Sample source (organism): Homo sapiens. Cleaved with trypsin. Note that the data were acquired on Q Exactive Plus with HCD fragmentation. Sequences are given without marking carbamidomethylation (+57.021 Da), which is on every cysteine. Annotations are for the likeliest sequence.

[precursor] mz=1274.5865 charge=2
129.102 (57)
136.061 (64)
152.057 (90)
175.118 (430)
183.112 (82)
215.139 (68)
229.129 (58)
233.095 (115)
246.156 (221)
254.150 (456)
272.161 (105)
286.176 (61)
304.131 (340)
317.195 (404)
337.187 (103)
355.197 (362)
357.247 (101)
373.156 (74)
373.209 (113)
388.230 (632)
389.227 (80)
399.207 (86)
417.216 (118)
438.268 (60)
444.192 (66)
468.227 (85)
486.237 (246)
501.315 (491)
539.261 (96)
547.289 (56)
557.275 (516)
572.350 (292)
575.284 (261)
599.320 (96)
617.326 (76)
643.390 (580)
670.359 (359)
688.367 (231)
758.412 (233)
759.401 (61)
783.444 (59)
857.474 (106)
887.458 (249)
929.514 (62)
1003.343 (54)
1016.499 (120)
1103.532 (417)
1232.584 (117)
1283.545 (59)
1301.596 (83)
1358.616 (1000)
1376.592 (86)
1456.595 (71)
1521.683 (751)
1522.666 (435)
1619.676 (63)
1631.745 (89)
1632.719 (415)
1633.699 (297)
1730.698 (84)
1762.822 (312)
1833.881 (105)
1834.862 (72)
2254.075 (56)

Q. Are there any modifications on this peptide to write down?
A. Yes. What should be reported: phosphorylation on S12.

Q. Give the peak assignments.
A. {"y1": 175.118, "b2-H2O": 183.112, "internal-IT": 215.139, "y2-NH3": 229.129, "internal-TM": 233.095, "y2": 246.156, "b3-H2O": 254.150, "b3": 272.161, "internal-AIT": 286.176, "internal-TMA": 304.131, "y3": 317.195, "internal-SAIT": 373.209, "y4": 388.230, "internal-AITM": 417.216, "y5": 501.315, "y6": 572.350, "b6-H2O": 599.320, "b6": 617.326, "y7": 643.390, "b7-H2O": 670.359, "b7": 688.367, "y8": 758.412, "b8-H2O": 783.444, "y9": 887.458, "b9": 929.514, "y10": 1016.499, "y11": 1103.532, "y12": 1232.584, "y13-H3PO4": 1301.596, "y14-H3PO4": 1358.616, "y14": 1456.595, "y15-H3PO4": 1521.683, "y15": 1619.676, "y16-NH3": 1730.698, "y17-H3PO4": 1762.822, "y18-H3PO4": 1833.881}

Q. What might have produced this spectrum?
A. LSAITMALQYGS[+79.9663]ESEEDAALAAAR (prob. 0.98)

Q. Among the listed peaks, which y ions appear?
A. y1, y2, y3, y4, y5, y6, y7, y8, y9, y10, y11, y12, y14 and y15.

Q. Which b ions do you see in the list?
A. b3, b6, b7 and b9.